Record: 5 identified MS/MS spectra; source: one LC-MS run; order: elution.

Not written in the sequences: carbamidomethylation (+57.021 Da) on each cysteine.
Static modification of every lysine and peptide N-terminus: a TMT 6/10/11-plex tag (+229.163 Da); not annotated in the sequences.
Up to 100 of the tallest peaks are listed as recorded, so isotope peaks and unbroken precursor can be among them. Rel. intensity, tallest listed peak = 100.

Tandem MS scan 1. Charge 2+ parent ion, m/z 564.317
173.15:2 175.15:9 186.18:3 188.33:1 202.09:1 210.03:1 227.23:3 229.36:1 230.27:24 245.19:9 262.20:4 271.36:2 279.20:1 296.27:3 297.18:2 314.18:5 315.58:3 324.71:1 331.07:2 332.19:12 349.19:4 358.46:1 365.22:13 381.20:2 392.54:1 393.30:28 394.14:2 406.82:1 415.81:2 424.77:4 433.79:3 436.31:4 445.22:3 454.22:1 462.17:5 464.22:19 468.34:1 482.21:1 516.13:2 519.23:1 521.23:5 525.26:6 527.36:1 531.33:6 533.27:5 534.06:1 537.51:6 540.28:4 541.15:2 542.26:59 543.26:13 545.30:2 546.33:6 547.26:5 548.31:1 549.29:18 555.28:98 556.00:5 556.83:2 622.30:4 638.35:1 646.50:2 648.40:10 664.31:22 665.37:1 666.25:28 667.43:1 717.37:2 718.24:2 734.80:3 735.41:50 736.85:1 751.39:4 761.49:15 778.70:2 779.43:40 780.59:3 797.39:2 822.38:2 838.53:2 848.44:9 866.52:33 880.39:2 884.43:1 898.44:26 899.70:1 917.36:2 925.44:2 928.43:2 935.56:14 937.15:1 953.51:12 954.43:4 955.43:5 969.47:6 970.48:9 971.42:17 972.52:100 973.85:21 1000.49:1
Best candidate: YATTLSSR - confident
Theoretical neutral mass: 1126.6185 Da | Species: Paratrimastix pyriformis | Observed mass: 1126.619 Da | Stretches of unproven order: none
Interpreted peaks: 555.28: precursor-18^2+, 735.41: y7, 779.43: b5, 866.52: b6, 393.30: b1, 666.25: b4, 664.31: y6, 464.22: b2, 761.49: b5-18, 935.56: b7-18, 365.22: a1, 332.19: y3-17, 953.51: b7, 648.40: b4-18, 245.19: y2-17, 175.15: y1, 848.44: b6-18, 546.33: y5-17, 436.31: a2, 349.19: y3, 954.43: b7 iso1, 262.20: y2, 780.59: b5 iso1, 445.22: y4-17, 717.37: y7-18, 394.14: b1 iso1, 667.43: b4 iso1, 665.37: y6 iso1

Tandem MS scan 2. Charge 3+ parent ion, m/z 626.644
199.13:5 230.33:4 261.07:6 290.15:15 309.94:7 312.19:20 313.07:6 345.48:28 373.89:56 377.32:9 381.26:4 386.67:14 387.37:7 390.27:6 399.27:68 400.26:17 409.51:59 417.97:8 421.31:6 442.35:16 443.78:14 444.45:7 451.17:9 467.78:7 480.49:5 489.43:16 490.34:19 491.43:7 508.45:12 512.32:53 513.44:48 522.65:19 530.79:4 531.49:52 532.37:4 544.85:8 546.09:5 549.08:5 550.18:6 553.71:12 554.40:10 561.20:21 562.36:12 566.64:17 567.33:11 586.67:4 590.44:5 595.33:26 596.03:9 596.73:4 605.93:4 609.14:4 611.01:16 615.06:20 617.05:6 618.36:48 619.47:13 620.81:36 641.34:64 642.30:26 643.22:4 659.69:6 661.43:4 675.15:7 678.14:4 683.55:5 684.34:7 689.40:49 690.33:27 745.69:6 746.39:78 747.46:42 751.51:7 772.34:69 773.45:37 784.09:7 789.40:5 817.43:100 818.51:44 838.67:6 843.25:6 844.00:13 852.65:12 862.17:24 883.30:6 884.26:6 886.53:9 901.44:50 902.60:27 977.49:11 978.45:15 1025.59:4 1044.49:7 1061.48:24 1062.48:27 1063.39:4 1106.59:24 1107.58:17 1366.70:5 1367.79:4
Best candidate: FLAGAGACEMELSHR - confident
Theoretical neutral mass: 1876.9127 Da | Species: Paratrimastix pyriformis | Observed mass: 1876.910 Da | Stretches of unproven order: A3-G4
Interpreted peaks: 817.43: b7, 746.39: b6, 772.34: y6, 399.27: y3, 641.34: y5, 409.51: b7^2+, 373.89: b6^2+, 512.32: y4, 531.49: y8^2+, 901.44: y7, 689.40: b5, 618.36: b4, 818.51: b7 iso1, 747.46: b6 iso1, 773.45: y6 iso1, 620.81: precursor-18^3+, 690.33: b5 iso1, 902.60: y7 iso1, 642.30: y5 iso1, 595.33: y10^2+, 1061.48: y8, 1106.59: b9, 312.19: y2, 490.34: b2, 1107.58: b9 iso1, 566.64: y9^2+, 400.26: y3 iso1, 442.35: y7-18^2+, 489.43: b8^2+, 386.67: y6^2+, 553.71: b9^2+, 852.65: b14^2+, 977.49: b8, 451.17: y7^2+, 377.32: b1, 544.85: b9-18^2+, 784.09: b13^2+, 751.51: y14^2+, 491.43: b2 iso1, 1366.70: b11, 381.26: y3-18, 661.43: a5, 1367.79: b11 iso1

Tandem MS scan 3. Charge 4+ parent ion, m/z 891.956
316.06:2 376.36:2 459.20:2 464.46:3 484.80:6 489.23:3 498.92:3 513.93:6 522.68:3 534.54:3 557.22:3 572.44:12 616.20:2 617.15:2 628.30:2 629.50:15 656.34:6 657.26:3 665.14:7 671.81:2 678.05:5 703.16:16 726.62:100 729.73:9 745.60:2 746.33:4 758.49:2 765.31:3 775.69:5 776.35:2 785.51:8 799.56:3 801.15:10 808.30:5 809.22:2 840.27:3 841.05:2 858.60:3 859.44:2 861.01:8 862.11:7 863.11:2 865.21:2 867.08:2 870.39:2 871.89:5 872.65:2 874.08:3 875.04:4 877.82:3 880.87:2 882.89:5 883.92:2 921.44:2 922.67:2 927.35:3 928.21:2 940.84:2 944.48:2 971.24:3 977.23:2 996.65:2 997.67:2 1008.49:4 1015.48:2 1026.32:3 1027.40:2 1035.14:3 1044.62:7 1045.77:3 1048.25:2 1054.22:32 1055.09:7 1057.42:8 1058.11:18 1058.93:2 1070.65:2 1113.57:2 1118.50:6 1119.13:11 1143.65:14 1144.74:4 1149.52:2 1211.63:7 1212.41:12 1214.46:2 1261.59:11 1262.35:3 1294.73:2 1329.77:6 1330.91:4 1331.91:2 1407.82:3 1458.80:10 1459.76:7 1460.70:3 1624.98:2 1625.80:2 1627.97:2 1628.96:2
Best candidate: DGTILESVVWEPECGLVPPPPPSHPADGNLR - confident
Theoretical neutral mass: 3563.7922 Da | Species: Paratrimastix pyriformis | Observed mass: 3563.795 Da | Stretches of unproven order: D1-E6, S7-V8, P12-C14, G15-V17, P20-R31
Interpreted peaks: 726.62: y14^2+, 1054.22: y20^2+, 703.16: y20^3+, 629.50: y12^2+, 1143.65: b9, 572.44: b9^2+, 1261.59: y23^2+, 1458.80: b11, 861.01: y17^2+, 1044.62: b8, 1459.76: b11 iso1, 1211.63: y22^2+, 1329.77: b10, 1118.50: y21^2+, 1330.91: b10 iso1, 1144.74: b9 iso1, 1045.77: b8 iso1, 858.60: b6, 859.44: b6 iso1

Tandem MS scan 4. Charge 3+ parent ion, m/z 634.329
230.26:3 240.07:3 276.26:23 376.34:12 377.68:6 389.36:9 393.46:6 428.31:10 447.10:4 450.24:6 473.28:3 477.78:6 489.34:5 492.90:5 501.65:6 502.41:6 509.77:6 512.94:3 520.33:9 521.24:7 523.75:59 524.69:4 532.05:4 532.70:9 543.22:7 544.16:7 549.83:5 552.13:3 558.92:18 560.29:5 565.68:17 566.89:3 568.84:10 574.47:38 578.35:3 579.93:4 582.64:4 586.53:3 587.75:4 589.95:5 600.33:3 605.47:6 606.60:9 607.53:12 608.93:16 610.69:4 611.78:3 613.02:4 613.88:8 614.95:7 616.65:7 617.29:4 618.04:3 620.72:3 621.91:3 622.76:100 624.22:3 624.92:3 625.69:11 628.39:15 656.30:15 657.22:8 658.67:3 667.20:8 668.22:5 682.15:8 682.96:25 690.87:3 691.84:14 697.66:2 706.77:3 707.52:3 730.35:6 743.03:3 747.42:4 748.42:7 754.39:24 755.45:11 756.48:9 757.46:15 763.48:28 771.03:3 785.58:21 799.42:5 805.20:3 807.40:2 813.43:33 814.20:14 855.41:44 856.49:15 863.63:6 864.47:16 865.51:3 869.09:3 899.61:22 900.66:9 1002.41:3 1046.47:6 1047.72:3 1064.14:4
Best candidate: IEAIENFTSM[Oxidation]MITR - probable
Theoretical neutral mass: 1899.9637 Da | Observed mass: 1899.965 Da | Stretches of unproven order: I1-I4, S9-M10, T13-R14
Interpreted peaks: 523.75: b7^2+, 855.41: y7, 574.47: b8^2+, 813.43: b12^2+, 754.39: y6, 276.26: y2, 899.61: b6, 785.58: b5, 558.92: y9^2+, 608.93: b9-18^2+, 656.30: b4, 856.49: y7 iso1, 691.84: b10^2+, 755.45: y6 iso1, 428.31: y7^2+, 520.33: y4, 900.66: b6 iso1, 389.36: y3, 657.22: b4 iso1

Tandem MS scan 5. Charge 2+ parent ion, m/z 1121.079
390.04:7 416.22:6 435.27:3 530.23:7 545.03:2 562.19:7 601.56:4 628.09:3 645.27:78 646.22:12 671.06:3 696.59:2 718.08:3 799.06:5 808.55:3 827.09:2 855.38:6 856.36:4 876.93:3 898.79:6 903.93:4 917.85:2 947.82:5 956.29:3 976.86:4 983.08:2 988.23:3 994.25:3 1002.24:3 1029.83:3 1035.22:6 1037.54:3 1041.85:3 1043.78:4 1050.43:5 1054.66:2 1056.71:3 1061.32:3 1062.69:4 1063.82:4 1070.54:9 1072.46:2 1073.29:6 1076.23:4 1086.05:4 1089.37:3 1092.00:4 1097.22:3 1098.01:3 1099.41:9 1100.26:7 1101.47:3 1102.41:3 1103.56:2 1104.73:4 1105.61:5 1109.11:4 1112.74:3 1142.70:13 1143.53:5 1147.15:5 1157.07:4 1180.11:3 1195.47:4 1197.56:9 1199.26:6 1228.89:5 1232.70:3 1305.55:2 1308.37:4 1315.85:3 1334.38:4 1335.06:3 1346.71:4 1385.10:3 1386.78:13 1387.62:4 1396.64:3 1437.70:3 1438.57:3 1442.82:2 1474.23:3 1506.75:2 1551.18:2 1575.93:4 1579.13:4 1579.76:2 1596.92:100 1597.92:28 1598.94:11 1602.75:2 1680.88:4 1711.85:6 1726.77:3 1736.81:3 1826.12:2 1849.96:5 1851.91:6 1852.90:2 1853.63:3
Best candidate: WNDPLPFPQLLEGDQSR - confident
Theoretical neutral mass: 2240.1429 Da | Species: Paratrimastix pyriformis | Observed mass: 2240.143 Da | Stretches of unproven order: P4-L5, P6-F7, P8-L10, L11-E12, Q15-R17
Interpreted peaks: 1596.92: y14, 645.27: b3, 1597.92: y14 iso1, 1142.70: y10, 1386.78: y12, 646.22: b3 iso1, 1099.41: b7, 1100.26: b7 iso1, 530.23: b2, 562.19: y5, 1851.91: b14, 416.22: b1, 1711.85: y15, 855.38: b5, 1143.53: y10 iso1, 1387.62: y12 iso1, 1438.57: b10 iso1, 1437.70: b10, 1736.81: b13, 1852.90: b14 iso1, 1579.76: y14-17

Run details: The sample comes from Paratrimastix pyriformis. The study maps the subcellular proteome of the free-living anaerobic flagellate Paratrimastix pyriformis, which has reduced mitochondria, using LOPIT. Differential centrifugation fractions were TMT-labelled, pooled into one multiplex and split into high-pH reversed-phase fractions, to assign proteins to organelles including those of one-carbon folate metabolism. Conditions of this sample: material: cells; tmt channels: differential centrifugation subcellular fractions (LOPIT). The protease here was trypsin. Precursors were fragmented using CID; instrument: Orbitrap Fusion. MS2 resolution: low (0.5 m/z tolerance).